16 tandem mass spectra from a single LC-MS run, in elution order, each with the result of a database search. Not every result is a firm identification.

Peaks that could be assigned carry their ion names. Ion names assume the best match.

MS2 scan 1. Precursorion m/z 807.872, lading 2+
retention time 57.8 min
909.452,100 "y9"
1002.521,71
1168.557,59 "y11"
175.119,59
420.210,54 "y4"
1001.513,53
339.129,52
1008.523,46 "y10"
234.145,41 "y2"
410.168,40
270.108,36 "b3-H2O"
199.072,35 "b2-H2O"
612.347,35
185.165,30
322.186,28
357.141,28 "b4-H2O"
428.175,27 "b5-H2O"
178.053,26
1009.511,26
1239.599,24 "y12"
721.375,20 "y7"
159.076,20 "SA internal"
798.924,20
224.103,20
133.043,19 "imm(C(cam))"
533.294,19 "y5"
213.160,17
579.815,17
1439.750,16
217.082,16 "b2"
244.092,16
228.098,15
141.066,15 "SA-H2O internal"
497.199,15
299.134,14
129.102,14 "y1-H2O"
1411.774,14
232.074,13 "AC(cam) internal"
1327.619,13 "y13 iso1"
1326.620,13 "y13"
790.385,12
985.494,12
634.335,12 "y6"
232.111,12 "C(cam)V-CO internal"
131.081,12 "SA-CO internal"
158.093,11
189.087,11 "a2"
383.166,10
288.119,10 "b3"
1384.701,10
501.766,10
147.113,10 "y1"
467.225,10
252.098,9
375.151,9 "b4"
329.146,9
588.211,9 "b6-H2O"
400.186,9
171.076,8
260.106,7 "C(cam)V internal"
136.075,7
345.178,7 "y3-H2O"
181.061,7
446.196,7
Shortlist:
- ESASAC(cam)VTSSTIGESK selected as M+1	secure, 99%

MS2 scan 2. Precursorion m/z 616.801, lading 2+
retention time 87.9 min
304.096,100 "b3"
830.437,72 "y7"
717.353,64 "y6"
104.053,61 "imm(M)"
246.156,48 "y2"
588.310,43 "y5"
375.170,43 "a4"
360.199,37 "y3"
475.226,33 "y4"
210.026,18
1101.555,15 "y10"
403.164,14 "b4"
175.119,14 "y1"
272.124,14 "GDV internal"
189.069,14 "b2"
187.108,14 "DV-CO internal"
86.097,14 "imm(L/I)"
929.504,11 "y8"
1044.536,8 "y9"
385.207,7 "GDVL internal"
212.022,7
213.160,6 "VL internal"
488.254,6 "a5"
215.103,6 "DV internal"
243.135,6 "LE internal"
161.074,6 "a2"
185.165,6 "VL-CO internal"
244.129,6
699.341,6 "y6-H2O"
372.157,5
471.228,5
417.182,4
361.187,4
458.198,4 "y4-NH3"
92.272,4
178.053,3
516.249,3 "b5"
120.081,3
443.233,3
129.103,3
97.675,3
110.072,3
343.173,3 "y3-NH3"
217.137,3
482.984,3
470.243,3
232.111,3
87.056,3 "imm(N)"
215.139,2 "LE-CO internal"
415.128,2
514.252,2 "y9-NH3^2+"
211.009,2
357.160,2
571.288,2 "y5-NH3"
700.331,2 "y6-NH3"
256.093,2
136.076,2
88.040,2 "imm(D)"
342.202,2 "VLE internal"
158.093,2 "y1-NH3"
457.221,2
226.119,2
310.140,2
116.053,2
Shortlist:
- MGDVLEIN(deam)NAR	uncertain, 55%
- MGDVLEINN(deam)AR	uncertain, 40%
These differ only in where the modification sits.

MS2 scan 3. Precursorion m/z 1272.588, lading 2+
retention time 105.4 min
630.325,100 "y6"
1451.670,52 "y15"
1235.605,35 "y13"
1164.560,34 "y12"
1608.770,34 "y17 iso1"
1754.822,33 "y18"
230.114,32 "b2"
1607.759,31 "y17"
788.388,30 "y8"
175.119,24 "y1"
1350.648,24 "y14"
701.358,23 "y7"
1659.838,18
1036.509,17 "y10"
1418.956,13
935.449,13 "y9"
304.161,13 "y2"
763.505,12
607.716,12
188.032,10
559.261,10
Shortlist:
- TQTTNNEFGVTDAGATFSAPGTAER selected as M+1	secure, 98%

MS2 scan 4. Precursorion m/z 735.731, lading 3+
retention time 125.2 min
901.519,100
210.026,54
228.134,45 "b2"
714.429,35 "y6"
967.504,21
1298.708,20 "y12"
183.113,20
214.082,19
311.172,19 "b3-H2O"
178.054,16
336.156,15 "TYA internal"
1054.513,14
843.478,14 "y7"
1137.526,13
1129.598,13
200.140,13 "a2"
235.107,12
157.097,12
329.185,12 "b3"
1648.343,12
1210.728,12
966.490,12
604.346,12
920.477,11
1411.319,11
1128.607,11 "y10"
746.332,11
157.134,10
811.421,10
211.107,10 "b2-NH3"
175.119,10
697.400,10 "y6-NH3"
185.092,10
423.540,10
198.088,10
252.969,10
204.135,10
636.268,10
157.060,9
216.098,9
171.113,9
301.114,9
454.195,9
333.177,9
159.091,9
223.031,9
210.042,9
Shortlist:
- LNTTYALQGLGDLEPLRNSK selected as M+2	probable, 90%

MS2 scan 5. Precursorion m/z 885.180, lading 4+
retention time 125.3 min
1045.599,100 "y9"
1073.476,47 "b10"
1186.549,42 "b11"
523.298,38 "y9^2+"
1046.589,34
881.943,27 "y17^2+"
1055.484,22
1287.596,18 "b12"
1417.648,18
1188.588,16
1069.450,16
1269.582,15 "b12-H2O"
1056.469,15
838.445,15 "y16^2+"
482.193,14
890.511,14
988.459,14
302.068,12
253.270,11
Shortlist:
- SLFPHSDMSALTESGGGVSSSGANVDPAFASQLRR selected as M+2	uncertain, 60%

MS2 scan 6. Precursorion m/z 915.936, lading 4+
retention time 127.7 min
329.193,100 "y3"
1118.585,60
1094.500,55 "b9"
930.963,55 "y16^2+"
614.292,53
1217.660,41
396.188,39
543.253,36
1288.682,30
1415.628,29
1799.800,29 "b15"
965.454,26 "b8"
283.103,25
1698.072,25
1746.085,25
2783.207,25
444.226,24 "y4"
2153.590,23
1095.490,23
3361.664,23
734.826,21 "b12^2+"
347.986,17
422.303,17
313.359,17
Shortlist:
- TGPFDRQYEMQDFALPDLELEKPRHSDDGPR selected as M+1	uncertain, 60%

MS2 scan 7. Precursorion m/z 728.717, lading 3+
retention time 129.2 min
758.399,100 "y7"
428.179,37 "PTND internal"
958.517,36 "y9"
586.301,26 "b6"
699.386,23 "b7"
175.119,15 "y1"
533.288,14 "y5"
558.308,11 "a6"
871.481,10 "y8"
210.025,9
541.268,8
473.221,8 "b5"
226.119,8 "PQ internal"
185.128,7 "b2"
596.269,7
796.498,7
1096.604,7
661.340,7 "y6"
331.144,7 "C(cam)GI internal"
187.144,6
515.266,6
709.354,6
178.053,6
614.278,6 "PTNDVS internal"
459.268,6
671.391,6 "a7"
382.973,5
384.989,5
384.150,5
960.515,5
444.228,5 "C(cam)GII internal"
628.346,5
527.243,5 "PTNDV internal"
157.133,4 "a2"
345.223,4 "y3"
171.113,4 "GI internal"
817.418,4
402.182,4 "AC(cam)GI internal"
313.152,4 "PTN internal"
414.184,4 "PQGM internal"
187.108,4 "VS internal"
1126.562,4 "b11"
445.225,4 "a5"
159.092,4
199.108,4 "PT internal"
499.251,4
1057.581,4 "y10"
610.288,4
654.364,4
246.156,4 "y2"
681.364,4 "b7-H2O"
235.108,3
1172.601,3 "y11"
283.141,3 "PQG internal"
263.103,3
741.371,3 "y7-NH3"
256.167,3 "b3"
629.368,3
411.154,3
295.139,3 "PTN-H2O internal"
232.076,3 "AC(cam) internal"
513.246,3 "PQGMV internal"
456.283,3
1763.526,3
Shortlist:
- LAAC(cam)GIIPTNDVSLPQGMVAR selected as M+1	secure, 99%

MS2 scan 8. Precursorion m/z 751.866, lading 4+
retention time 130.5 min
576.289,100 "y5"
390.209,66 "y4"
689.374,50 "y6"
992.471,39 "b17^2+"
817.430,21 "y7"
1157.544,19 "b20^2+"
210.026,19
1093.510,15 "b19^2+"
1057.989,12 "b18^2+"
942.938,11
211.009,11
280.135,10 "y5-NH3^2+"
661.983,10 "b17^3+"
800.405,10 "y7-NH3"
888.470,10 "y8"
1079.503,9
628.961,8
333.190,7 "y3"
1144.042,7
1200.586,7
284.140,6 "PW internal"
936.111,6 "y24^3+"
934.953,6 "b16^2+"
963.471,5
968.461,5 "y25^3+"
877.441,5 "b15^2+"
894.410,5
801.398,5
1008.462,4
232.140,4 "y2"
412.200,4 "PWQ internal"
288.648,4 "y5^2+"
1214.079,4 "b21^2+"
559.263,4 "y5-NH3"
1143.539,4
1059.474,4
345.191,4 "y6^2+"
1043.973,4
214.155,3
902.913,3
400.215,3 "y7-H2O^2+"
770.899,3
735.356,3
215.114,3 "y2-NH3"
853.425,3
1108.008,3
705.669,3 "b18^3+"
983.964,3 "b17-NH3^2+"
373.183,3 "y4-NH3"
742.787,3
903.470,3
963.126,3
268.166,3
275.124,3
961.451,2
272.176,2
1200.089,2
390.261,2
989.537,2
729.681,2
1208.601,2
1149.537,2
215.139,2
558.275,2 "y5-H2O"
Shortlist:
- VPWQPSRFGRENLADDDMAQLWGTGR selected as M+2	probable, 90%

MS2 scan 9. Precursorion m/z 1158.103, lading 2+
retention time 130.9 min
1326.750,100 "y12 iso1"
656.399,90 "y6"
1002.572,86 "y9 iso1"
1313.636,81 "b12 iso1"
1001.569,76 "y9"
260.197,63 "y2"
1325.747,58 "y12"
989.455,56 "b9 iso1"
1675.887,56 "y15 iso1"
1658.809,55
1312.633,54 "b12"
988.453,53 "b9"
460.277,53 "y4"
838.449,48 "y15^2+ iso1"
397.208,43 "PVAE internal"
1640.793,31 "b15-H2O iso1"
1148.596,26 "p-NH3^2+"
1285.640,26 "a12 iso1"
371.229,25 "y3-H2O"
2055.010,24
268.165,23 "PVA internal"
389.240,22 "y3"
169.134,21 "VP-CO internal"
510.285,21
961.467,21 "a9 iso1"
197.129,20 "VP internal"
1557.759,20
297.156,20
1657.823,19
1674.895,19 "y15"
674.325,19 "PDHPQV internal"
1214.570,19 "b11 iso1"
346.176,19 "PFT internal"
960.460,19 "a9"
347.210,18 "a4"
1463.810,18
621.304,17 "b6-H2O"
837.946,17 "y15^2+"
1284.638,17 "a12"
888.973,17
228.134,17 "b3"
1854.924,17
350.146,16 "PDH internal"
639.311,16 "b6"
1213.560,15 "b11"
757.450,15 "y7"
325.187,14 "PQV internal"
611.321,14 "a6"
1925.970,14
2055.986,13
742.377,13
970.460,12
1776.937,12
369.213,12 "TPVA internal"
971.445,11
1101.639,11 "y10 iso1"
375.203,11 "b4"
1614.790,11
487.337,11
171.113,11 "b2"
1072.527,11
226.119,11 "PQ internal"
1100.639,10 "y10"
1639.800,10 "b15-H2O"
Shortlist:
- GLGFYTPDHPQVPFTPVAELK selected as M+2	secure, 98%

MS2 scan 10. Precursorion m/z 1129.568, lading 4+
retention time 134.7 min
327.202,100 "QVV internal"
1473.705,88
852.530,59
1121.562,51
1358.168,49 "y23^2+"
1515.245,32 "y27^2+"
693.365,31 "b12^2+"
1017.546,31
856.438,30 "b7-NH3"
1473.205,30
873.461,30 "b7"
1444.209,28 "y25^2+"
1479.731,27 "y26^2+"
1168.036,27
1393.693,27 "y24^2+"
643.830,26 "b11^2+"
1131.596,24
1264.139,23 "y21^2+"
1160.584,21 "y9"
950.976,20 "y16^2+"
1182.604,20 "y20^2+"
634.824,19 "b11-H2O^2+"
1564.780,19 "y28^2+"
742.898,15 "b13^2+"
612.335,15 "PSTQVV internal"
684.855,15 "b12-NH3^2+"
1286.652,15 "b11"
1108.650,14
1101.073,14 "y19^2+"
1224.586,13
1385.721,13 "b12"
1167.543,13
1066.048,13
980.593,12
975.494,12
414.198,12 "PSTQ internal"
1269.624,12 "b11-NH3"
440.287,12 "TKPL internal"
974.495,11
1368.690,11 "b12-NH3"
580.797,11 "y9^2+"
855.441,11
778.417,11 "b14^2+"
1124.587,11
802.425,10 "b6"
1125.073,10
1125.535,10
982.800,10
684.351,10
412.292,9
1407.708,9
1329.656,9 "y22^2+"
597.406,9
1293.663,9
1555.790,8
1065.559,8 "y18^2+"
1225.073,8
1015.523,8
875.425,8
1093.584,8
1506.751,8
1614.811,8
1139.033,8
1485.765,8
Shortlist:
- QLLFHYAPSTQVVAATAGMYYATKPLSSQLDYASPYTFRR selected as M+2	probable, 90%

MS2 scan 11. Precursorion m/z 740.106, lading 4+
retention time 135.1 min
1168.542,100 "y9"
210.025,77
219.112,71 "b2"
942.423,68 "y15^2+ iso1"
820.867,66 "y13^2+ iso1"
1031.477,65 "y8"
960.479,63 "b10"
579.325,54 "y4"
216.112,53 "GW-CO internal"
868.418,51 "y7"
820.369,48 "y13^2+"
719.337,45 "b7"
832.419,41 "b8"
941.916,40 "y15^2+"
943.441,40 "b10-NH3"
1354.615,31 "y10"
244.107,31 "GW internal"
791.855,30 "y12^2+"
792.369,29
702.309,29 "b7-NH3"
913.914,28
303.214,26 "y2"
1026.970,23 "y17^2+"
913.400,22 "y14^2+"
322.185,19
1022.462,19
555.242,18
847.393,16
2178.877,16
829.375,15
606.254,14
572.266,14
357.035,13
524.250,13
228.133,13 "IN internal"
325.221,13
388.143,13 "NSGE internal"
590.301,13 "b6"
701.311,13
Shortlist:
- FAINSGELAGLGWGPMWHYSSDFERK selected as M+2	secure, 99%

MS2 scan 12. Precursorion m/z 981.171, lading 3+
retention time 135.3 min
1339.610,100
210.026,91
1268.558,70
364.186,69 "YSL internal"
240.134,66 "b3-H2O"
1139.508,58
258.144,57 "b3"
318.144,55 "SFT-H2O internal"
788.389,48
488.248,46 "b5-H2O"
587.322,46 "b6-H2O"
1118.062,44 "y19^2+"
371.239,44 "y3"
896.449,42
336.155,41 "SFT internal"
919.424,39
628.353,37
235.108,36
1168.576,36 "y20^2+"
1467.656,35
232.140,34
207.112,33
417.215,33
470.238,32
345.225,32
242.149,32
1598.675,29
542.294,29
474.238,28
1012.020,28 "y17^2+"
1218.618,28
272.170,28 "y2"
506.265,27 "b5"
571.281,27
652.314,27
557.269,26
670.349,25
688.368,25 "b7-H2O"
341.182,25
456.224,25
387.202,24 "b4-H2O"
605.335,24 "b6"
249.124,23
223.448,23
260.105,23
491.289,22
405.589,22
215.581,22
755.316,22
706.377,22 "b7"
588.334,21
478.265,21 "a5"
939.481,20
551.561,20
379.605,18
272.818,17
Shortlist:
- GLSFTVTPDAPYSLEEAPRYVFEVPR selected as M+1	probable, 90%

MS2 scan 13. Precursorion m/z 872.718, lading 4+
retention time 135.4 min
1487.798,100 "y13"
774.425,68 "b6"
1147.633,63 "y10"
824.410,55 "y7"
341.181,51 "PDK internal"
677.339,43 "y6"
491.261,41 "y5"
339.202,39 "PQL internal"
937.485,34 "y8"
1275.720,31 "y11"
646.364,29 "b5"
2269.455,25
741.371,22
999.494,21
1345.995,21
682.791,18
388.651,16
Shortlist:
- NKKQFQPQLFGQQWQLPDKPLLFWGTGTR selected as M+1	probable, 90%

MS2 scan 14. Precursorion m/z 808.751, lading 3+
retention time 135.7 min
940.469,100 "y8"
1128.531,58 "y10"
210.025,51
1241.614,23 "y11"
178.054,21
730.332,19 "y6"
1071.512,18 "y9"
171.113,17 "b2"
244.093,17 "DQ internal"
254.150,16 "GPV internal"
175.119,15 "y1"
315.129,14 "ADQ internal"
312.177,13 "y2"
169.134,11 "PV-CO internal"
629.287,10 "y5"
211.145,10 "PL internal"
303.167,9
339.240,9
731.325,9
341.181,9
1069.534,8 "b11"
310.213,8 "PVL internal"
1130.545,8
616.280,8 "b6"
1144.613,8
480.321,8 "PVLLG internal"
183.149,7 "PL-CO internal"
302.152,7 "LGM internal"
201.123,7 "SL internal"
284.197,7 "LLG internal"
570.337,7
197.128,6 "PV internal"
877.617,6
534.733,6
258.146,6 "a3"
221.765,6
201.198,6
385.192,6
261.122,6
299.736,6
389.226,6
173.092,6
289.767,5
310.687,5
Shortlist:
- VADQMASLGPVLLGMPLTGMEHR selected as M+1	secure, 99%

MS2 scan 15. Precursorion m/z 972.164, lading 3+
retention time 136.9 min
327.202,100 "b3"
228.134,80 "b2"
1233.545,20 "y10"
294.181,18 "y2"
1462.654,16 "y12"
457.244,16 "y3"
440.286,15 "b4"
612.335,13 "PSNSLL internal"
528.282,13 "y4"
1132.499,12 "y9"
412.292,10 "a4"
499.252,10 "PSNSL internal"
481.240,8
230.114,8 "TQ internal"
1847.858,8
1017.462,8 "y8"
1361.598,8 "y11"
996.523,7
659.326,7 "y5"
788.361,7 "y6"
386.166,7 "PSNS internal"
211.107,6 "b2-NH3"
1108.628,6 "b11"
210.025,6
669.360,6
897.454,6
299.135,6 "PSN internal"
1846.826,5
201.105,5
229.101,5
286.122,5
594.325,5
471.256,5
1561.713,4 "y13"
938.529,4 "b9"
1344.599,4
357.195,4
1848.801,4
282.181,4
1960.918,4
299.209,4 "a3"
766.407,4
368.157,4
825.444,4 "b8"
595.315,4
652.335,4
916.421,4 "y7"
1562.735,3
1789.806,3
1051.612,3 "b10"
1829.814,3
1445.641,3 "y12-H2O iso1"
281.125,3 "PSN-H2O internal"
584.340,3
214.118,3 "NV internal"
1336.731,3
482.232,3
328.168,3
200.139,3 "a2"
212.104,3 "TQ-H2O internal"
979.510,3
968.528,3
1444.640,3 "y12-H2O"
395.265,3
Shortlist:
- LNVIPSNSLLGPM(ox)VTQTDTQEMAYFK selected as M+1	probable, 90%

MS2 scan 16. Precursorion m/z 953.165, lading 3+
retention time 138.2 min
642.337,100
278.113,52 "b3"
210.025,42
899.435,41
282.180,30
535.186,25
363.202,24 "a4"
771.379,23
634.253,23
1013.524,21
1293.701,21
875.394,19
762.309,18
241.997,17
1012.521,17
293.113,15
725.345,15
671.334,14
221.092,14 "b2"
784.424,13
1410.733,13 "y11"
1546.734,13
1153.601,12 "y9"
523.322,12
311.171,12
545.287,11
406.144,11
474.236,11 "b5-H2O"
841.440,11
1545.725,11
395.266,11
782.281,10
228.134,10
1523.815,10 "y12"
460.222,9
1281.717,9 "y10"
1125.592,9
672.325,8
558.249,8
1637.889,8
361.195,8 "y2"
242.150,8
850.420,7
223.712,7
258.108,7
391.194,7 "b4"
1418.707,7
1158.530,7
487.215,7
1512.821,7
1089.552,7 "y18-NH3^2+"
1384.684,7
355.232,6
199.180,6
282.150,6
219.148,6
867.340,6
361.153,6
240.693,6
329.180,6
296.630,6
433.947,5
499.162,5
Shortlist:
- YGGLTVANDDLTLLEKTESYIAKWR selected as M+1	probable, 90%

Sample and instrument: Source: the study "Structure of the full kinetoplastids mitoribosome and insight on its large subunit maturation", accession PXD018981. Organisms in this study: Leishmania tarentolae and Trypanosoma cruzi cruzi. Proteins were cut into peptides with trypsin. Which instrument and fragmentation? Q Exactive and HCD.